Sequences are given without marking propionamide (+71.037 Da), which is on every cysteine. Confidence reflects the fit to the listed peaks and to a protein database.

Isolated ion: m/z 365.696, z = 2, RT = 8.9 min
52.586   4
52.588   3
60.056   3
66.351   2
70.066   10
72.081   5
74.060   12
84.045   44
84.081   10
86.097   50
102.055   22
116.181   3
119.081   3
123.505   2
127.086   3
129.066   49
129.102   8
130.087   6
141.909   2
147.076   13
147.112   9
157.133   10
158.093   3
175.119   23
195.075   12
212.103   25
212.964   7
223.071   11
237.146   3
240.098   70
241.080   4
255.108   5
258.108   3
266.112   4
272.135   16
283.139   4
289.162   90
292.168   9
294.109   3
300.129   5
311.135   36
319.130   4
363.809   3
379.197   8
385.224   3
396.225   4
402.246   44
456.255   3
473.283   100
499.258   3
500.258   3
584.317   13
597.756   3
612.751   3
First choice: QEAVAGR
Estimated probability: 90%
Molecular formula: C29H51N11O11
Monoisotopic mass: 729.3770 Da
Intensity explained: 47%
Cleavages seen: 4 of 6
Protein match: TNF receptor-associated factor (TRAF2, E1B9D9)
Protein's organism: Bos taurus
Neutral mass: 729.377 Da
What each peak is: 72.081 Imm-V, 84.045 Imm-E-H2O, 102.055 Imm-E, 158.093 y1-NH3, 175.119 y1, 237.146 y5++, 240.098 b2-H2O, 241.080 b2-NH3, 258.108 b2, 311.135 b3-H2O, 385.224 y4-NH3, 402.246 y4, 456.255 y5-NH3, 473.283 y5, 499.258 b5, 584.317 y6-H2O

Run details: Species: Bos taurus. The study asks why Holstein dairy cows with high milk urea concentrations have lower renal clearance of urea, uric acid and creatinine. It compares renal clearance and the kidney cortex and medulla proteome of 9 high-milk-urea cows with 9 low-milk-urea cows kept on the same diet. Enzyme used for proteolysis: trypsin. Spectra from Q Exactive HF.